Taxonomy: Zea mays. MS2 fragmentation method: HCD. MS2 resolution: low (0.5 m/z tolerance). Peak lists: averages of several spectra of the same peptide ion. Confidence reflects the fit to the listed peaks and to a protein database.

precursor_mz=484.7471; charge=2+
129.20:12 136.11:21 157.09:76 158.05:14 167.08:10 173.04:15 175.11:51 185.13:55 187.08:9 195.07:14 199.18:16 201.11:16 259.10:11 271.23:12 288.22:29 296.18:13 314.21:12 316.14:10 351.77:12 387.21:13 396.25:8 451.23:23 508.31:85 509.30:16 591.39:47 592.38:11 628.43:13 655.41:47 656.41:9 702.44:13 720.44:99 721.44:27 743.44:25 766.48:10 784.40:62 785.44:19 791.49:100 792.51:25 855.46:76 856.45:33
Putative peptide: IAEM(+15.99)GYIR, almost certain
Modified residues: oxidation on M4; Elemental formula: C42H69N11O13S; Matched intensity: 55%; Source protein: Proliferating cell nuclear antigen (PCNA, Q43266); Taxon: Zea mays; Stretches of unproven order: none
Assignments:
- 136.11: imm. Y
- 157.09: a2 or y1-H2O
- 167.08: b2-H2O
- 175.11: y1
- 185.13: b2
- 271.23: y2-NH3
- 288.22: y2
- 296.18: b3-H2O
- 314.21: b3
- 451.23: y3
- 508.31: y4
- 509.30: y4 13C
- 655.41: y5
- 656.41: y5 13C
- 784.40: y6
- 785.44: y6 13C
- 855.46: y7
- 856.45: y7 13C